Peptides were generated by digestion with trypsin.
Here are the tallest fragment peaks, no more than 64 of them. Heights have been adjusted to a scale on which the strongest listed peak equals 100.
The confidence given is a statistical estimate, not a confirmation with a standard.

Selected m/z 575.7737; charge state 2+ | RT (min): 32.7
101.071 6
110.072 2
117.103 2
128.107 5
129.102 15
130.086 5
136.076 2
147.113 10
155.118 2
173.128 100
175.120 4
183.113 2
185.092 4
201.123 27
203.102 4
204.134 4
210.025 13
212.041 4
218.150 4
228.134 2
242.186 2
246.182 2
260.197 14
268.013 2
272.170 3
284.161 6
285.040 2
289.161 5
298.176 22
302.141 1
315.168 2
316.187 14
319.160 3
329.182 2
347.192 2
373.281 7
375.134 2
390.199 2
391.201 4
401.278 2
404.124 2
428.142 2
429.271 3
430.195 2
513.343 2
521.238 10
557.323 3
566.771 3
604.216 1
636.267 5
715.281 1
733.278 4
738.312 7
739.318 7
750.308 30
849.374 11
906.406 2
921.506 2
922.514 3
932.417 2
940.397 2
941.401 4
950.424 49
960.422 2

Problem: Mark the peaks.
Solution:
| m/z | ion |
|---|---|
| 147.113 | y1 |
| 218.150 | y2 |
| 347.192 | y3 |
| 521.238 | y4 |
| 636.267 | y5 |
| 750.308 | y6 |
| 849.374 | y7 |
| 950.424 | y8 |
| 201.123 | b2 |
| 129.102 | y1-H2O |
| 130.086 | y1-NH3 |
| 329.182 | y3-H2O |
| 733.278 | y6-NH3 |
| 932.417 | y8-H2O |
| 183.113 | b2-H2O |
| 284.161 | b3-H2O |
| 173.128 | a2 |
| 566.771 | parent-H2O++ |
| 315.168 | TVN internal |
| 375.134 | C(pam)EA internal |
| 404.124 | NDC(pam) internal |
| 430.195 | TVND internal |

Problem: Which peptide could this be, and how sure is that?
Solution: TVTVNDC(pam)EAK
ID confidence: 0.90

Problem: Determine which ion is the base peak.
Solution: The signal at m/z 173.128 is annotated a2: the first 2 residues (TV), charge 1+, minus CO.

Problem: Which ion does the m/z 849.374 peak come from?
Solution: You are looking at y7 at m/z 849.374, which corresponds to the last 7 residues (VNDCEAK), charge 1+.

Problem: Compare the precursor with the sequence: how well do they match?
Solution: The calculated m/z is 575.7741, so the error is -0.6 ppm.